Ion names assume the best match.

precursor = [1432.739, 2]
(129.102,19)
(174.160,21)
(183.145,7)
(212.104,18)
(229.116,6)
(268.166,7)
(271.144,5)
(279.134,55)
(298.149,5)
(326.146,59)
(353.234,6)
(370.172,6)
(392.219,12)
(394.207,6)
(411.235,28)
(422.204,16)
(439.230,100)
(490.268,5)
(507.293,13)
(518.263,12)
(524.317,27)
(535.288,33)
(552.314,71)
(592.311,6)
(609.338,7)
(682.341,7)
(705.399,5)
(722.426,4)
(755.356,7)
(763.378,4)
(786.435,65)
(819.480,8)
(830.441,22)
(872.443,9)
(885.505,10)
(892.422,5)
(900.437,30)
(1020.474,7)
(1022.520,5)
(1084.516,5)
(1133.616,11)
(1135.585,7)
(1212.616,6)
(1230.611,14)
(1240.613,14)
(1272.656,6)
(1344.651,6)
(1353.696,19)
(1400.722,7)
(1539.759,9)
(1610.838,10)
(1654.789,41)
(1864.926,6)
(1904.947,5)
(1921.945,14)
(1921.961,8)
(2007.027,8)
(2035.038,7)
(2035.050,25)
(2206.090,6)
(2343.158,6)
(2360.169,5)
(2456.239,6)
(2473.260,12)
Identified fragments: 279.134 y2 +PY | 392.219 y3 +L | 830.441 y7 | 763.378 b7 | 900.437 b8 +H | 1084.516 b10 +PS | 1240.613 b12 +GV | 1353.696 b13 +I | 1539.759 b15 +GE | 1654.789 b16 +D | 1864.926 b18 +PL | 1921.945 b19 +G | 2035.038 b20 +I | 2360.169 b23 +PNN | 2473.260 b24 +L | 2343.158 b23-NH3 | 2456.239 b24-NH3 | 872.443 a8 | 1212.616 a12 | 2007.027 a20 | 268.166 int. PIG | 326.146 int. PNN | 439.230 int. IPNN | 552.314 int. PNNLL
Leading candidate: YFNPIGAHPSGVIGEDPLGIPNNLLPY
Est. probability: 99%
Modified residues: none
Theoretical neutral mass: 2863.4545 Da
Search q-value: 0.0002
Observed mass: 2863.463 Da
Peptide ends: one end was not made by the enzyme

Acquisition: Peptides were produced with trypsin as the protease.